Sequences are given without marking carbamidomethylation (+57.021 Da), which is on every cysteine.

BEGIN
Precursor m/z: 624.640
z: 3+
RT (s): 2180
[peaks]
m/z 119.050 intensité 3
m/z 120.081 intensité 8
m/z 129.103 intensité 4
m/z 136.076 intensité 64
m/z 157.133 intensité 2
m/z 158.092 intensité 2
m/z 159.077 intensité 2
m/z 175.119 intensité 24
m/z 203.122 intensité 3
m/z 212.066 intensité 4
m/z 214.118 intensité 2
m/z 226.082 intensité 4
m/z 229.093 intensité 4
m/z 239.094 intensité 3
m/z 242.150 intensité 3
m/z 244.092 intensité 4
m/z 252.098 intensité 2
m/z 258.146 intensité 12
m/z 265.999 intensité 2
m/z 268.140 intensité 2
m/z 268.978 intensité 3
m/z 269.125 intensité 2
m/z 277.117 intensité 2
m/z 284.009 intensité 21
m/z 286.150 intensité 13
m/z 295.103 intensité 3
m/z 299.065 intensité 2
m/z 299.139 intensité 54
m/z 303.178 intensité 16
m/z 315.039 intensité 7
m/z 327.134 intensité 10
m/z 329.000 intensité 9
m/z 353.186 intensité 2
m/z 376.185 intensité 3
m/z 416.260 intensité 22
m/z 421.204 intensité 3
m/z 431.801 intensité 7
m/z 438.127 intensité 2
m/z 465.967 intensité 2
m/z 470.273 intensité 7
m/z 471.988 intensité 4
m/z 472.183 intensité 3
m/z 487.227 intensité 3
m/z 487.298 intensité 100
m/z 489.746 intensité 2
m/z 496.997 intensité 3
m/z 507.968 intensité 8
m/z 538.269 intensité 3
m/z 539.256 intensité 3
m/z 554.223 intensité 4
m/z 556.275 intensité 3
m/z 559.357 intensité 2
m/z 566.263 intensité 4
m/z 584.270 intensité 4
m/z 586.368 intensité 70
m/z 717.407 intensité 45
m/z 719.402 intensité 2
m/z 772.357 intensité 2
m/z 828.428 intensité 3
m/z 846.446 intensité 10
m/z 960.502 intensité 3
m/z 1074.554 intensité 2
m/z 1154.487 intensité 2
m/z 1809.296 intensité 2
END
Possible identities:
1. YYTGVVN[Deamidated]NNEMVALQR (35%)
2. YYTGVVNNNEMVALQR via the M+1 peak (35%)
3. YYTGVVNN[Deamidated]NEMVALQR (20%)
Protein match: Helicase-like transcription factor (HLTF, Q14527)
Protein positions: 72-87
Protein's organism: Homo sapiens
Measured neutral mass: 1870.898 Da
Fragment assignments (top candidate):
- y1, 175.119
- y2, 303.178
- y3, 416.260
- y4, 487.298
- y5, 586.368
- y6, 717.407
- y7, 846.446
- y8, 960.502
- b2, 327.134
- b5, 584.270
- y1-NH3, 158.092
- y2-NH3, 286.150
- y4-NH3, 470.273
- b5-H2O, 566.263
- a2, 299.139
- a5, 556.275
- TG internal, 159.077
- NE-H2O internal, 226.082
- NN internal, 229.093
- LQ internal, 242.150
- NE internal, 244.092
- TGV internal, 258.146
- Y immonium, 136.076

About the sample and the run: The origin of the sample is Homo sapiens. The enzyme used for digestion was trypsin. Acquired with HCD fragmentation.